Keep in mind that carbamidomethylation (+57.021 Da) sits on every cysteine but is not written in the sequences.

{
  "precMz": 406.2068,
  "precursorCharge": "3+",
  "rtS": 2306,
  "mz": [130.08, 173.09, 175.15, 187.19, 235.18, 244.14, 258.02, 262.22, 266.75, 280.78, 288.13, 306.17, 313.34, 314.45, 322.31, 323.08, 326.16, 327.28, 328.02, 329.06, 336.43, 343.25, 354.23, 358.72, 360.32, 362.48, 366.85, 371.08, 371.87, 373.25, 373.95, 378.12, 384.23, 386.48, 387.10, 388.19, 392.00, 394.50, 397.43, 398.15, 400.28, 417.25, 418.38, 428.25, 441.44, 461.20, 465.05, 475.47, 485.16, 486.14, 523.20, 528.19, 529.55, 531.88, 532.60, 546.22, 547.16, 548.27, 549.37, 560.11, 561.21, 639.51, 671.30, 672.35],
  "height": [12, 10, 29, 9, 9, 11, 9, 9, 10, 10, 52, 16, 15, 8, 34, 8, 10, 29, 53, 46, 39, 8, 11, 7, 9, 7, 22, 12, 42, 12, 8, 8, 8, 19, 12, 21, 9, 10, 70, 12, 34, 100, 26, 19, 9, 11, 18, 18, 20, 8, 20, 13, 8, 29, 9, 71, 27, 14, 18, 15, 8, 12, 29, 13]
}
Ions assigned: 175.15 y1 +R, 288.13 y2 +L, 417.25 y3 +E, 546.22 y4 +E, 366.85 y5(2+) +W, 173.09 b2 +DG, 428.25 b4 +RV, 485.16 b5 +G, 671.30 b6 +W, 336.43 b6(2+), 528.19 y4-H2O, 400.28 prec-H2O(3+), 418.38 y3 iso1, 486.14 b5 iso1, 547.16 y4 iso1, 672.35 b6 iso1
Top candidate: DGRVGWEELR, probability 0.99
PTMs: none; Elemental formula: C52H81N17O17; Theoretical neutral mass: 1215.5996 Da; Mass error: -0.9 ppm; Share of listed intensity explained: 40%; Bonds covered: 7 of 9; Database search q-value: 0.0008; Precursor neutral mass: 1215.599 Da; Order not shown by the fragments: D1-G2, R3-V4

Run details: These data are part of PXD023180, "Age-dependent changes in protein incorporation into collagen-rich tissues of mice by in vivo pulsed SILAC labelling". Sample organism: Mus musculus. Recorded for this sample: treatment: pulsed SILAC heavy lysine diet. Peptides were generated by digestion with trypsin. Spectra were acquired by CID fragmentation. Fragments were measured at unit resolution, so match them within 0.5 m/z.